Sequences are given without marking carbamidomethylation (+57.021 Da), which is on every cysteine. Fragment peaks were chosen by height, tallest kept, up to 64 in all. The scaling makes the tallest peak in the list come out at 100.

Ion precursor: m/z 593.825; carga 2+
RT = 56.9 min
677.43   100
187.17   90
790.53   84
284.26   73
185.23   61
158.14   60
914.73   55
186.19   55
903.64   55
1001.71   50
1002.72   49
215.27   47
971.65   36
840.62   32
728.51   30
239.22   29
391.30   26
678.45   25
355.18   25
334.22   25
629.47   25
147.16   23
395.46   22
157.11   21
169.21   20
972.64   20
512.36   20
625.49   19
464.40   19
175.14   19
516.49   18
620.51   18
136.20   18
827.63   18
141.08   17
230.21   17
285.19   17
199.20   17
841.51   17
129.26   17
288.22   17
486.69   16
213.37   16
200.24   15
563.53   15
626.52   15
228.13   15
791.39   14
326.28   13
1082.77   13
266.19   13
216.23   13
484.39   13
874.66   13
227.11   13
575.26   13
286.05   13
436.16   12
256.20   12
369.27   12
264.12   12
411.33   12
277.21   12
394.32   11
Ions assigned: y1-H2O (129.26), y1 (147.16), a2 (158.14), b2-NH3 (169.21), b3-NH3 (256.20), y5 (516.49), y6 (629.47), y7 (728.51), y9 (914.73), y10 (1001.71)
Rank 1: NASGEVINALAK (firm)
Modified residues: none | Formula: C50H87N15O18 | Calculated mass: 1185.6354 Da

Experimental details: The digestion used trypsin. Ion dissociation was performed by HCD. Fragment tolerance: 0.5 m/z.